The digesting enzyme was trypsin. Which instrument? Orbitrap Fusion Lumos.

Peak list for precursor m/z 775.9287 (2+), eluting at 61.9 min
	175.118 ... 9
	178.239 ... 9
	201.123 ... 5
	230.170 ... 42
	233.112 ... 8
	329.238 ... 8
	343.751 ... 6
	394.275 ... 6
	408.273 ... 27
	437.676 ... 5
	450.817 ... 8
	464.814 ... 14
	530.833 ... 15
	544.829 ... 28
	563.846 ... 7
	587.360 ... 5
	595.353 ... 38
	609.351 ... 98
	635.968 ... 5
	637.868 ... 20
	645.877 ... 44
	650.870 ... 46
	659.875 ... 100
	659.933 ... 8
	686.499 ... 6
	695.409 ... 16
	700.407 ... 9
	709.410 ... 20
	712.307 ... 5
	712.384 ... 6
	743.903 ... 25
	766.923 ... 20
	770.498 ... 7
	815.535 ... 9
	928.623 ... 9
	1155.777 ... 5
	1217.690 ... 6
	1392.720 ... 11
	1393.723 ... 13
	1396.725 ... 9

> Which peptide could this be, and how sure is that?
(tmt)-VK(tmt)EIC(cam)ETVD, firm

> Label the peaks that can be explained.
233.112,y2
329.238,b1
686.499,b2
815.535,b3
928.623,b4
464.814,b4++
544.829,b5++
1217.690,b6
609.351,b6++
659.875,b7++
709.410,b8++
650.870,b7-H2O++
700.407,b8-H2O++
766.923,parent-H2O++
201.123,internal TV
230.170,tag ion

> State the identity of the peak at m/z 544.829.
m/z 544.829 is due to b5++, that is, the first 5 residues (VKEIC), charge 2+.

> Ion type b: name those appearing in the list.
b1, b2, b3, b4, b5, b6, b7 and b8.

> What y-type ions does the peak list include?
y2.

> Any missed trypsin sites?
Number missed: 1, directly after K2.